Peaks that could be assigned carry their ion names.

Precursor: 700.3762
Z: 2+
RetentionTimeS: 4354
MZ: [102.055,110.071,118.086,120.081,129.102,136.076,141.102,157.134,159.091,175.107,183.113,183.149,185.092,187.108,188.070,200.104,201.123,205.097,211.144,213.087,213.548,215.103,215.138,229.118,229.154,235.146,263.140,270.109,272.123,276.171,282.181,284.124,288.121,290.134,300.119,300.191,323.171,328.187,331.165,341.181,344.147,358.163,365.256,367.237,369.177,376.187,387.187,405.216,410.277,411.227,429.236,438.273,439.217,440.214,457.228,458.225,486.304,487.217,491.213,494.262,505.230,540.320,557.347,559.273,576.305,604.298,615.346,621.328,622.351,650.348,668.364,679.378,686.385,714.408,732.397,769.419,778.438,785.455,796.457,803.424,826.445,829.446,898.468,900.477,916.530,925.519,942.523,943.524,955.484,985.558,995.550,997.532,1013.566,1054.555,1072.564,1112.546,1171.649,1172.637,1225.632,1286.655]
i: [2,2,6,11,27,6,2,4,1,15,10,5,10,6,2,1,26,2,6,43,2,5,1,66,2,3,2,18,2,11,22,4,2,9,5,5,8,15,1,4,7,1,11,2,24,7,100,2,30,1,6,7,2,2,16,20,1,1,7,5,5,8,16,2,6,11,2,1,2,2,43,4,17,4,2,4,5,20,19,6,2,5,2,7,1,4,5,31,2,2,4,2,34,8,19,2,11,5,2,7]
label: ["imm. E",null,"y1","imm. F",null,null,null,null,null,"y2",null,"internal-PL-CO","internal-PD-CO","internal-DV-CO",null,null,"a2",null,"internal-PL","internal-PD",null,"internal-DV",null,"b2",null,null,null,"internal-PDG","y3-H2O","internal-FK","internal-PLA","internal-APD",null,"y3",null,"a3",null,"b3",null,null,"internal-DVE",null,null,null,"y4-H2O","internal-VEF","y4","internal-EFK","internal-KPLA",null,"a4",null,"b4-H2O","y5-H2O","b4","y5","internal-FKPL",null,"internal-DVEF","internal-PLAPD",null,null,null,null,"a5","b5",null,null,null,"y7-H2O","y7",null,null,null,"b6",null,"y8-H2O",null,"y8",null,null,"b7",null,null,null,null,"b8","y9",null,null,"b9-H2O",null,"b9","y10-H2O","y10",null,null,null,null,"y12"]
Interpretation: LDVEFKPLAPDGV
Conf.: firm
Mods: none
Molecular formula: C65H102N14O20
Error: -1.2 ppm
Intensity explained: 75%
Bond coverage: 12 of 12
Source protein: Basement membrane-specific heparan sulfate proteoglycan core protein (HSPG2, P98160)
Residues whose order the peaks leave open: none

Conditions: Sample from Homo sapiens. The fragmentation method was HCD.